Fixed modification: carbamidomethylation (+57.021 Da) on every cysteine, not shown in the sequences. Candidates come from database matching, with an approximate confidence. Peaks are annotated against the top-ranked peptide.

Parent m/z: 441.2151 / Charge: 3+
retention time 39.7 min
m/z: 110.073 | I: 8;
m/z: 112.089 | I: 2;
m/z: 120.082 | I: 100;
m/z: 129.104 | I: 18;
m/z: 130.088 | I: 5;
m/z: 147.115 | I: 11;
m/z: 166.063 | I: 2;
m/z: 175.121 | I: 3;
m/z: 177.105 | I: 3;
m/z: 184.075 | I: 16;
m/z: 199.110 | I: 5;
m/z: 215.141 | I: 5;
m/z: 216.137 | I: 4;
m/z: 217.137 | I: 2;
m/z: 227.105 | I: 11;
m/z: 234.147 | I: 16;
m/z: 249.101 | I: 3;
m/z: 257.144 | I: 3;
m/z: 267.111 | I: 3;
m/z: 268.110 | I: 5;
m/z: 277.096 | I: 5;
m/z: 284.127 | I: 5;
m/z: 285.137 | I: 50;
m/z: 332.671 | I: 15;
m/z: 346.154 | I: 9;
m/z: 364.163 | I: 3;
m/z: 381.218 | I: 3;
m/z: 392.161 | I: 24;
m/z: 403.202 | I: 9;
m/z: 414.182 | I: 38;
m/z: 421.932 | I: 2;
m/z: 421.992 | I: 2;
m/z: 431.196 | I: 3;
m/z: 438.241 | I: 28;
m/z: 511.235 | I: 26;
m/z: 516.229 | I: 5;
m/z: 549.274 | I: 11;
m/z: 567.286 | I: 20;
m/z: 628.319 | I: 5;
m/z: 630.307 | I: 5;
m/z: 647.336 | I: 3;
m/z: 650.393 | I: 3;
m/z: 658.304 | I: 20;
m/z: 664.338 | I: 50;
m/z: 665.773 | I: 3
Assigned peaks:
147.115,y(1) +K
234.147,y(2) +S
381.218,y(3) +F
438.241,y(4) +G
567.286,y(5) +E
664.338,y(6) +P
332.671,y(6)++
285.137,b(2) +FH
414.182,b(3) +E
511.235,b(4) +P
658.304,b(5) +F
129.104,y(1)-H2O
130.088,y(1)-NH3
216.137,y(2)-H2O
549.274,y(5)-H2O
257.144,a(2)
630.307,a(5)
199.110,internal EP-CO
227.105,internal EP
249.101,internal HE-H2O
267.111,internal HE
284.127,internal PEG
346.154,internal HEP-H2O
364.163,internal HEP
431.196,internal FPEG
110.073,immonium H
120.082,immonium F
Proposed peptide: FHEPFPEGFSK
Conf.: near certain, 99%
Alternatives: none found
Modified residues: none | Monoisotopic mass: 1320.6139 Da | Mass error: +7.2 ppm | Intensity explained: 83% | Backbone bonds with an ion: 9 of 10 | Protein: NADPH oxidase 4 (NOX4, Q9NPH5) | Residues: 247-257 | Residues the ladder does not order: F1-H2

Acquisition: The sample analysed here came from Homo sapiens. Fragmentation | HCD.